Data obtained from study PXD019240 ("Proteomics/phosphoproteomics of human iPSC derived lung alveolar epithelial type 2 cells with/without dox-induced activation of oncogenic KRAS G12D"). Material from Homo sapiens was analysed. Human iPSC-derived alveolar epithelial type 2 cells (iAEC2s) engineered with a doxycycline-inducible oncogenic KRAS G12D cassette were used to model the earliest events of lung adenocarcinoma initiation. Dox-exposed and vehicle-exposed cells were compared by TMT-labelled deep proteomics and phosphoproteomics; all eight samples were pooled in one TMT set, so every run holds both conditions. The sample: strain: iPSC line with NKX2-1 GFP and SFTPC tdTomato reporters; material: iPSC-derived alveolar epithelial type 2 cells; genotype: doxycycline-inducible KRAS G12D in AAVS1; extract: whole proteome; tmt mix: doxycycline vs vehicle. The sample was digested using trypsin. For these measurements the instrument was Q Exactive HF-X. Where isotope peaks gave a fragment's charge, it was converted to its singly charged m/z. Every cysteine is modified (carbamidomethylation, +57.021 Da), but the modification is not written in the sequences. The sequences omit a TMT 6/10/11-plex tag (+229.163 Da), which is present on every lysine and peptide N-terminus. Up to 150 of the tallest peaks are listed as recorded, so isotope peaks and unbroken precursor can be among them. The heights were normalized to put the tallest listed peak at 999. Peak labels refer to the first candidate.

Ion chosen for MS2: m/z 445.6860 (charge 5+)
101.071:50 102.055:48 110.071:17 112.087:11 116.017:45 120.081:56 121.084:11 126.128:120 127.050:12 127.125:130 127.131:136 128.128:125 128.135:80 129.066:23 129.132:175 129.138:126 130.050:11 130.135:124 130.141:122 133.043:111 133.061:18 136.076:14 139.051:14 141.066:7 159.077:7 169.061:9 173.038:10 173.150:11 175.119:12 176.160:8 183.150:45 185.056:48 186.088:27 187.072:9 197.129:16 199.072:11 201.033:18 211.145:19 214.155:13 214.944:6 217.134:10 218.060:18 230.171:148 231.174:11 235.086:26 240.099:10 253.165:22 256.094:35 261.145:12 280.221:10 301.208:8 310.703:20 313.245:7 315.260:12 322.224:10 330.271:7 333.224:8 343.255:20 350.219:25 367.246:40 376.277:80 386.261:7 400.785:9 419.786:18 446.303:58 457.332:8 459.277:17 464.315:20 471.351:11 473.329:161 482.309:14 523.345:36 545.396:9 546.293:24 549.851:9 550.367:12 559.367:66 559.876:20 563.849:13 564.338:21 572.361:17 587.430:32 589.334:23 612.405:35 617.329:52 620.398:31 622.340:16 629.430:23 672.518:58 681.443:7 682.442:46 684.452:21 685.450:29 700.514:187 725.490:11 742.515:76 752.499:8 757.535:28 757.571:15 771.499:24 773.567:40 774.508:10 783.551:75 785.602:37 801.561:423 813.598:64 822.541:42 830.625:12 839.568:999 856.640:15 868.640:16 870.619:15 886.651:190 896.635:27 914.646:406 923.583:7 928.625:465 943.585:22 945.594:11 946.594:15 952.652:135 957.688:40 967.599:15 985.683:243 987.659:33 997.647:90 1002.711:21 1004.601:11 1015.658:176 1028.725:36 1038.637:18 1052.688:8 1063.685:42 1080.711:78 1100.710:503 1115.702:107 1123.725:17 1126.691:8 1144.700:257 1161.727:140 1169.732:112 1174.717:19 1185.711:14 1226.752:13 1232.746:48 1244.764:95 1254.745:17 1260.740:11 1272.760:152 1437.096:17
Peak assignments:
101.071: imm(Q)
102.055: imm(E)
112.087: imm(R-NH3)
126.128: tag reporter
127.125: tag reporter
127.131: tag reporter
128.128: tag reporter
128.135: tag reporter
129.132: tag reporter
129.138: tag reporter
130.135: tag reporter
130.141: tag reporter
183.150: internal LP-CO
211.145: internal LP
230.171: whole tag
231.174: whole tag 13C
315.260: a1
343.255: b1
367.246: internal PLR
376.277: y1
471.351: internal KL
473.329: y2
563.849: b6-H2O(2+)
564.338: b6-NH3(2+)
612.405: y3-NH3
629.430: y3
672.518: a2
700.514: b2
725.490: y4-NH3
742.515: y4
785.602: a3
813.598: b3
822.541: y5-NH3
839.568: y5
928.625: b4
952.652: y6
987.659: a5
997.647: b5-H2O
1015.658: b5
1063.685: y7-NH3
1080.711: y7
1126.691: b6-H2O
1144.700: b6
1244.764: a7
1254.745: b7-H2O
1272.760: b7
Call: LKLDSEQLPLRPK [99%]
Mods: only the fixed ones; Formula: C93[13C]12H181N22[15N]3O26; Matched intensity: 54%; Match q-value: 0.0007; Protein: CD2-associated protein (CD2AP, Q9Y5K6); Residues: 445-457; Measured neutral mass: 2223.394 Da; Order not shown by the fragments: none